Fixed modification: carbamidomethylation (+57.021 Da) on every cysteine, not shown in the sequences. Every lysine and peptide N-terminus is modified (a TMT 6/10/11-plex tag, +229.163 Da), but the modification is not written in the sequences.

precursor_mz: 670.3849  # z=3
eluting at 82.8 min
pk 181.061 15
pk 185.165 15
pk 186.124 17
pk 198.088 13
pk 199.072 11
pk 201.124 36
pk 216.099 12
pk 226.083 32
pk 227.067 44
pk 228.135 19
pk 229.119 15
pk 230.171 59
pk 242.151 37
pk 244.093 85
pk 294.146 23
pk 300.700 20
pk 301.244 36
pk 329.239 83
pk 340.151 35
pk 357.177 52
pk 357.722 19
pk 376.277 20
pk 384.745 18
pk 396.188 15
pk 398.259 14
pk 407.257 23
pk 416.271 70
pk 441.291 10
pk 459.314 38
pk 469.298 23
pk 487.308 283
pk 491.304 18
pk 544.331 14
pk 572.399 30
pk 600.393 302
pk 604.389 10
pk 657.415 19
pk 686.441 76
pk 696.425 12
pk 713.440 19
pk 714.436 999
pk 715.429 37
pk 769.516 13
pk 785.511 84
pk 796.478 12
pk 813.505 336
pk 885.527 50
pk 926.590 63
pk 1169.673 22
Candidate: VQSLLDIMEFLDK (confidence 85%); alternatively another sequence or form (confidence 15%)
Mods: only the fixed ones; Chemical formula: C86[13C]8H155N17[15N]2O26S; Monoisotopic mass: 2008.1320 Da; Mass error: +0.4 ppm; Bonds covered: 7 of 12; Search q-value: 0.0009; Observed mass: 2008.133 Da; Peptide ends: one end was not made by the enzyme; Order taken from the database: Q2-S3, L5-D6, I7-F10
Assignments:
376.277 y1
491.304 y2
604.389 y3
329.239 b1
544.331 b3
657.415 b4
885.527 b6
301.244 a1
230.171 whole tag

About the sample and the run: This one is from Mus musculus. Recorded for this sample: run type: fraction series; material: soleus muscle. enzyme=trypsin. Fragmentation: HCD; instrument: LTQ Orbitrap Elite.